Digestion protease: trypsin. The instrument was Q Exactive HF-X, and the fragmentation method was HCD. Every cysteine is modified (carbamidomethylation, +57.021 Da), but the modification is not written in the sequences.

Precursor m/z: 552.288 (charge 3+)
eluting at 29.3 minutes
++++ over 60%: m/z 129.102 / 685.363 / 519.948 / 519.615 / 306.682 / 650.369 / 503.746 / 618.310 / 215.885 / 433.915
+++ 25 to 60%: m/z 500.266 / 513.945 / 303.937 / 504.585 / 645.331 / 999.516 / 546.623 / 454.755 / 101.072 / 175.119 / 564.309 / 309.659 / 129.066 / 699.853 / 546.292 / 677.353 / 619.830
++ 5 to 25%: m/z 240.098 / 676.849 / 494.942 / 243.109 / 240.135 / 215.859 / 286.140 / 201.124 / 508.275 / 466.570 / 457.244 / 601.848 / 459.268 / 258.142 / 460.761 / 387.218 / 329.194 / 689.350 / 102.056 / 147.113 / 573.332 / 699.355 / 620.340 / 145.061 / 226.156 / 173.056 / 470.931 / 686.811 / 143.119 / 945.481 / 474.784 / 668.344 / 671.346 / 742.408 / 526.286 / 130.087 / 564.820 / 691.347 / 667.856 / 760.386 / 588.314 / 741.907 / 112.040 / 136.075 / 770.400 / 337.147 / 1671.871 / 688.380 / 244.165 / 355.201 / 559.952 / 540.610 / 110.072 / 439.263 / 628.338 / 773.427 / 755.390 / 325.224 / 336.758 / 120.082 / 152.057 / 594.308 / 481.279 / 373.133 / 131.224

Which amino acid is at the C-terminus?
Arginine, i.e. R.

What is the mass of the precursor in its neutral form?
1653.842 Da, obtained as 3 × (m/z − 1.00728).

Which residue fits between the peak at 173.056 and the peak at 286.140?
The peaks are 113.084 apart, matching leucine or isoleucine (L/I) with residue mass 113.084.

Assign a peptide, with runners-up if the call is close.
DGLNQKPEKGENGIR (99%)

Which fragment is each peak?
imm Q = 101.072, imm E = 102.056, a2 = 145.061, b2 = 173.056, y1 = 175.119, a3 = 258.142, b3 = 286.140, int. KPE = 355.201, y7++ = 387.218, y12+++ = 457.244, y4 = 459.268, y13+++ = 494.942, y9++ = 500.266, y14+++ = 513.945, p-H2O+++ = 546.292, p-H2O+++ iso1 = 546.623, y10++ = 564.309, y5 = 588.314, y11-NH3++ = 619.830, y11++ = 628.338, y6 = 645.331, y12-NH3++ = 676.849, y12-NH3++ iso1 = 677.353, y12++ = 685.363, y13++ = 741.907, y13++ iso1 = 742.408, y7 = 773.427, y9 = 999.516